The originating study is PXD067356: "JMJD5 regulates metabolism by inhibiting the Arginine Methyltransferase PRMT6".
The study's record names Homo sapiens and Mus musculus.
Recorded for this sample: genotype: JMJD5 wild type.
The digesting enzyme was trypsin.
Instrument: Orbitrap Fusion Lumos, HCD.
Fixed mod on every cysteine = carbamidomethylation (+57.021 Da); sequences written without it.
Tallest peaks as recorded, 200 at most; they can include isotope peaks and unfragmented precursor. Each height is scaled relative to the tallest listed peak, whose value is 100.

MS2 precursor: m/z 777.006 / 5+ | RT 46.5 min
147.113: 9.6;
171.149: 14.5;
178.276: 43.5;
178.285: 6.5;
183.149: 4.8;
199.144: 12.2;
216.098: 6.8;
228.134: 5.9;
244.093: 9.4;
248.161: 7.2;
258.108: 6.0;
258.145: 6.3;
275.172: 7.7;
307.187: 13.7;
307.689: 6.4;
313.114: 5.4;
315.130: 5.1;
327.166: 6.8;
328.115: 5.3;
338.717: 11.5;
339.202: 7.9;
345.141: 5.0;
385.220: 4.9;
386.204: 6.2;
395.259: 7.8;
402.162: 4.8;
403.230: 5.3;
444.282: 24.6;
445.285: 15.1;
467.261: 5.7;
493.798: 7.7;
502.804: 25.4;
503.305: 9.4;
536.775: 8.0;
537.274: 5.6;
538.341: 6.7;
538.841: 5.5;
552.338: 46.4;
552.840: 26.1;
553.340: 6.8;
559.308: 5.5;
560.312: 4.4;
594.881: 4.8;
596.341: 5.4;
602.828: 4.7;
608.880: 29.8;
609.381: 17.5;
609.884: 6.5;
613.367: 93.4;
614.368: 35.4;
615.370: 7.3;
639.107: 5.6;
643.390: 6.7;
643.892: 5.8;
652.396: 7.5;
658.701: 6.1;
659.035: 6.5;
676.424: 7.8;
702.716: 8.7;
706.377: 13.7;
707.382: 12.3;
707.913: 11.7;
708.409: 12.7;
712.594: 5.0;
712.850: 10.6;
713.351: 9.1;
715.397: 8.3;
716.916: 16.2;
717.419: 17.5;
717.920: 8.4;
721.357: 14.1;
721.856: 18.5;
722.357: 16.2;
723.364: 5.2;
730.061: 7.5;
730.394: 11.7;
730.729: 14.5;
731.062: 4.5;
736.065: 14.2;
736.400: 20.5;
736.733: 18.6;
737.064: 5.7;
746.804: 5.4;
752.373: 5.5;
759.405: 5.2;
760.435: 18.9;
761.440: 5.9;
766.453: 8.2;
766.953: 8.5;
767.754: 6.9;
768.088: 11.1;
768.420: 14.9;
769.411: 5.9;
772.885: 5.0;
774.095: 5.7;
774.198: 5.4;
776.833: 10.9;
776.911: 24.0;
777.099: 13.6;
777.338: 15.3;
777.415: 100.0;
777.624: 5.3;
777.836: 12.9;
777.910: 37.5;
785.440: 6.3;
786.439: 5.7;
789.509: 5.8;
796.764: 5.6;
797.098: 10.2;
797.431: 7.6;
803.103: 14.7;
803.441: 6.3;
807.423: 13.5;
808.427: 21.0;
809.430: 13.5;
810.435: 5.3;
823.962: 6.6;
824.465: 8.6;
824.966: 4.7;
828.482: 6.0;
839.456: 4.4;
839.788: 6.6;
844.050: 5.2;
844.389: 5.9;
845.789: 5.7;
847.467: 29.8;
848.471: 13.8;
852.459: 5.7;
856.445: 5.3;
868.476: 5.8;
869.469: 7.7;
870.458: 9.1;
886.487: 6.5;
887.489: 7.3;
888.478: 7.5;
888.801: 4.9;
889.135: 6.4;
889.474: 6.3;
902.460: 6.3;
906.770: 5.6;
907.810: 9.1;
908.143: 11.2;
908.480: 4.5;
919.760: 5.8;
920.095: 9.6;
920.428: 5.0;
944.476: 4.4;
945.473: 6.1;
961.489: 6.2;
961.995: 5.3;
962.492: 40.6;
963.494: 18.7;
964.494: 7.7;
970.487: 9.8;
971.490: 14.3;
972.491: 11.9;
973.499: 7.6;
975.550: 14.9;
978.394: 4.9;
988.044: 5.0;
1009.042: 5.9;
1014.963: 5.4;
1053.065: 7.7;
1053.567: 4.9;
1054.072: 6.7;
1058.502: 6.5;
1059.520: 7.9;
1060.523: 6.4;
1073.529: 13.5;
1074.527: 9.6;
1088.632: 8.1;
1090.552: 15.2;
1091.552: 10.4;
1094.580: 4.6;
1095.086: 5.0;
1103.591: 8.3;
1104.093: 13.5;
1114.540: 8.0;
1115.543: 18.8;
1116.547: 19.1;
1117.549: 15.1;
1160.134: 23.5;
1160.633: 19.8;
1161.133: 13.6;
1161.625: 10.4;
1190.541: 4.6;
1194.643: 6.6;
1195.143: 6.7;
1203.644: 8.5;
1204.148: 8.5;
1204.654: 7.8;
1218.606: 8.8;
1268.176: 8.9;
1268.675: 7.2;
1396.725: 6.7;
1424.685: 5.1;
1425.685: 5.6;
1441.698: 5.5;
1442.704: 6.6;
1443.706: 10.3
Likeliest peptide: RVGLIHISQVISEVDGNRMTLSQEGAQDSFPLQQK (0.99)
Formula: C166H274N50O55S | Calculated mass: 3879.9901 Da | Bonds covered: 23 of 34 | Observed mass: 3879.994 Da | Stretches of unproven order: R1-H6, S8-Q9, G16-R18, Q23-E24, G25-A26, P31-L32
What each peak is: y5 at 613.367, b10(2+) at 552.338, y8 at 962.492, y5 iso1 at 614.368, b11(2+) at 608.880, y7 at 847.467, b10(2+) iso1 at 552.840, b9(2+) at 502.804, b21(2+) at 1160.134, b20(3+) iso1 at 736.400, b21(2+) iso1 at 1160.633, y6 at 760.435, y8 iso1 at 963.494, b20(3+) iso2 at 736.733, b13(2+) iso1 at 717.419, b11(2+) iso1 at 609.381, b13(2+) at 716.916, y9 at 1090.552, b20(3+) at 736.065, y7 iso1 at 848.471, y5(2+) at 307.187, b21(2+) iso2 at 1161.133, y9-NH3 at 1073.529, b20(2+) iso1 at 1104.093, b13-NH3(2+) at 708.409, b13-H2O(2+) at 707.913, b6(2+) at 338.717, y9 iso1 at 1091.552, b21(2+) iso3 at 1161.625, y1 at 147.113, y9-NH3 iso1 at 1074.527, b9(2+) iso1 at 503.305, int(QD) at 244.093, y11 at 1218.606, b15(2+) iso1 at 824.465, b14(2+) iso1 at 766.953, b22(2+) iso1 at 1204.148, b22(2+) at 1203.644, b13(2+) iso2 at 717.920, b20(2+) at 1103.591, b14(2+) at 766.453, y9-H2O(2+) at 536.775, int(PLQ) at 339.202, b7(2+) at 395.259, b22(2+) iso2 at 1204.654, b6 at 676.424, y2 at 275.172, b9-H2O(2+) at 493.798, b19(2+) at 1053.065, y8 iso2 at 964.494, b12(2+) at 652.396, y5 iso2 at 615.370, int(SQ) at 216.098, b10(2+) iso2 at 553.340, b12-H2O(2+) at 643.390, b19(2+) iso2 at 1054.072, b22-H2O(2+) iso1 at 1195.143, b15(2+) at 823.962, b22-H2O(2+) at 1194.643, b18(3+) iso1 at 659.035, b11(2+) iso2 at 609.884, y5(2+) iso1 at 307.689, y2-NH3 at 258.145, y3-NH3 at 386.204, b18(3+) at 658.701, y8-NH3 at 945.473, int(QE) at 258.108, int(QV) at 228.134, y6 iso1 at 761.440, b12-H2O(2+) iso1 at 643.892, b7 at 789.509, b20(3+) iso3 at 737.064, int(PLQQ) at 467.261, y9-H2O(2+) iso1 at 537.274, y5-NH3 at 596.341, y3 at 403.230, int(QEG) at 315.130, b20-H2O(2+) iso1 at 1095.086, int(SQE) at 345.141, b19(2+) iso1 at 1053.567, y3-H2O at 385.220, int(SQEG) at 402.162, b15(2+) iso2 at 824.966, b20-H2O(2+) at 1094.580, y8-H2O at 944.476
Looks chimeric with: VVLNMNLTPTQGSYTFDPVTK/3 at m/z 775.73, with b2 at 199.144, y2 at 248.161, y4 at 444.282, y5 at 559.308, y6 at 706.377, y7 at 807.423, y8 at 970.487, y10 at 1114.540, b12 at 1268.675